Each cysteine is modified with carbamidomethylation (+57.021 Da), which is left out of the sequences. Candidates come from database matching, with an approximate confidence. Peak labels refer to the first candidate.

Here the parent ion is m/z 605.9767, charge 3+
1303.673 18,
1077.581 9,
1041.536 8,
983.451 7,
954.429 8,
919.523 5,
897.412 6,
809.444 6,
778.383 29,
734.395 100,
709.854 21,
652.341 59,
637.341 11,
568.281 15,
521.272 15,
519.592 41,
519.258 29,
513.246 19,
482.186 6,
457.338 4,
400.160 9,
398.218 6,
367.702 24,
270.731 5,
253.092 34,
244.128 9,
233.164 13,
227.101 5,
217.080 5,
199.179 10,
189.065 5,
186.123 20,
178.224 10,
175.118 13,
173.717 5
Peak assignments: 175.118 -> y1, 186.123 -> int GK, 217.080 -> int ES, 227.101 -> int PE, 233.164 -> a2, 253.092 -> int HD, 367.702 -> y5^2, 398.218 -> b3, 400.160 -> int FHD, 513.246 -> b4, 519.258 -> y13^3, 519.592 -> y13^3 iso1, 568.281 -> y14^3, 637.341 -> y4, 652.341 -> y11^2, 709.854 -> y12^2, 734.395 -> y5, 778.383 -> y13^2, 897.412 -> b8, 954.429 -> b9, 1077.581 -> y9, 1303.673 -> y11
Likeliest peptide: IFHDPESAGKPWYLR (prob. 99%)
Modifications: none
Elemental formula: C86H122N22O22
Theoretical neutral mass: 1814.9104 Da
Bond coverage: 10 of 14
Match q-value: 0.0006
Order not fixed by the main ion series: P5-E6, S7-A8, W12-L14

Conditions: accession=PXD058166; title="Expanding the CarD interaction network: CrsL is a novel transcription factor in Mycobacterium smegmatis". Sample origin: Mycolicibacterium smegmatis. Conditions of this sample: material: cells; genotype: ApeB-FLAG; treatment: anhydrotetracycline induction; dose: 10 ng/mL anhydrotetracycline; time: stationary phase (24 h); medium: Middlebrook 7H9 with 0.2% glycerol and 0.05% Tween 80; extract: anti-FLAG immunoprecipitation eluate. Digestion enzyme: trypsin. The spectra come from Orbitrap Fusion Lumos, and fragmentation was by HCD.